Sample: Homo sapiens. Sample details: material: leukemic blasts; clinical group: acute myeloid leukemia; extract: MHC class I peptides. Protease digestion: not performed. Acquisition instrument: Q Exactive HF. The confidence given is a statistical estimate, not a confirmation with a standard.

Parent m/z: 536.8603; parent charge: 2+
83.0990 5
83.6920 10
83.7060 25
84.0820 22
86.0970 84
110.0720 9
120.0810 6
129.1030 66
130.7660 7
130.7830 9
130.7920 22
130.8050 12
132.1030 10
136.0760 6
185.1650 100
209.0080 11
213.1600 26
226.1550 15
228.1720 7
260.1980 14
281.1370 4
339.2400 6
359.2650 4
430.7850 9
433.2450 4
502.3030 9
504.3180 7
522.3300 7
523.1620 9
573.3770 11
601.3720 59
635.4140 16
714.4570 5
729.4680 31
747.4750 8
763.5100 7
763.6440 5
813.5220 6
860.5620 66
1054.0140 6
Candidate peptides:
#1 VLPKLYVKL - firm
Explained intensity: 70% | Neutral mass: 1071.706 Da | Order not fixed by the main ion series: V1-L2
Ion assignments:
| m/z | ion |
|---|---|
| 84.08 | imm. K-17 |
| 86.10 | imm. L/I |
| 132.10 | y1 |
| 136.08 | imm. Y |
| 185.17 | a2 |
| 213.16 | b2 |
| 226.16 | internal-PK |
| 228.17 | internal-VK |
| 260.20 | y2 |
| 339.24 | internal-LPK |
| 359.27 | y3 |
| 430.79 | y7^2+ |
| 502.30 | internal-PKLY |
| 504.32 | y4-18 |
| 522.33 | y4 |
| 601.37 | internal-PKLYV |
| 635.41 | y5 |
| 714.46 | b6 |
| 729.47 | internal-PKLYVK |
| 763.51 | y6 |
| 813.52 | b7 |
| 860.56 | y7 |